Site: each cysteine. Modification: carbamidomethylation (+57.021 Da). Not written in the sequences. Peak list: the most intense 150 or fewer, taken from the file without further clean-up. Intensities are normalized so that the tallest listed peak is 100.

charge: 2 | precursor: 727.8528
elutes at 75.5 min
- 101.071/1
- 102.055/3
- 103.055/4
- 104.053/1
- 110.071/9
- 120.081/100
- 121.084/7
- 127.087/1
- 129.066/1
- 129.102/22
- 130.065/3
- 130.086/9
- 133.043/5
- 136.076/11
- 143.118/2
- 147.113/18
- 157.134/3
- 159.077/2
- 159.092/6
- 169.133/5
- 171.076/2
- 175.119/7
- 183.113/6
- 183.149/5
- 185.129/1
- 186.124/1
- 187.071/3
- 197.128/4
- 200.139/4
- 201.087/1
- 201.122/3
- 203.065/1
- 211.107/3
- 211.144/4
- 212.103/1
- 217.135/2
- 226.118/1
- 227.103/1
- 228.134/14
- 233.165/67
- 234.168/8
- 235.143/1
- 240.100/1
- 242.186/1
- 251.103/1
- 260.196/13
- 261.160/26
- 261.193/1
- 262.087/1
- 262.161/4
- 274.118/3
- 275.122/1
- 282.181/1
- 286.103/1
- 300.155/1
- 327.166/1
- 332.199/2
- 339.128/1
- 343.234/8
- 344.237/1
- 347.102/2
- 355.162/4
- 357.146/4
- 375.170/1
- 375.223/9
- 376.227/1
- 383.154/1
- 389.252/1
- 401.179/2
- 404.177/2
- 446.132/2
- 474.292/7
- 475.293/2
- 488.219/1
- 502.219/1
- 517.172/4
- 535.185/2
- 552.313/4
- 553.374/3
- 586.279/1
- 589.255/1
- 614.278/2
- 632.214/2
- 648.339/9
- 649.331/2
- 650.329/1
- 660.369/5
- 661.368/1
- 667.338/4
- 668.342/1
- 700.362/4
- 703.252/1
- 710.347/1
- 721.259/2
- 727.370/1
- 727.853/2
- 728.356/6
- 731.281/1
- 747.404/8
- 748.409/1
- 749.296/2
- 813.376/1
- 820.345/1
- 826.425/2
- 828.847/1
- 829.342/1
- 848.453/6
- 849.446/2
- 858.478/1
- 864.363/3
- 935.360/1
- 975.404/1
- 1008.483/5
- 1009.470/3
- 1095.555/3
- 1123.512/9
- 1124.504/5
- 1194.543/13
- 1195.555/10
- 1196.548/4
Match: FLADCTSWVDIK (confident, 99%)
Modifications: only the fixed ones
Formula: C66H99N15O20S
Monoisotopic mass: 1453.6912 Da
Mass error: -0.1 ppm
Matched intensity: 64%
Species: Dreissena polymorpha
Observed mass: 1453.691 Da
Stretches of unproven order: F1-L2
Peak identities:
* 147.113 = y1
* 260.196 = y2
* 375.223 = y3
* 474.292 = y4
* 660.369 = y5
* 747.404 = y6
* 848.453 = y7
* 1008.483 = y8
* 1123.512 = y9
* 1194.543 = y10
* 261.160 = b2
* 332.199 = b3
* 129.102 = y1-H2O
* 130.086 = y1-NH3
* 242.186 = y2-H2O
* 233.165 = a2
* 727.853 = parent++
* 157.134 = int(LA-CO)
* 159.077 = int(AD-CO)
* 185.129 = int(LA)
* 187.071 = int(AD)
* 262.087 = int(CT)
* 274.118 = int(SW)
* 300.155 = int(LAD)
* 347.102 = int(ADC)
* 401.179 = int(WVD)
* 120.081 = imm. F
* 133.043 = imm. C(cam)
* 159.092 = imm. W
* 121.084 = imm. F isotope
* 234.168 = a2 isotope
* 262.161 = b2 isotope
* 275.122 = int(SW) isotope
* 376.227 = y3 isotope
* 475.293 = y4 isotope
* 661.368 = y5 isotope
* 748.409 = y6 isotope
* 1195.555 = y10 isotope
* 1196.548 = y10 2nd isotope

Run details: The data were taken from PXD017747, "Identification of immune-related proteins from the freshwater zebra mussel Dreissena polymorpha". Origin (species): Dreissena polymorpha. Peptides were generated by digestion with trypsin. Note that the instrument was Q Exactive HF.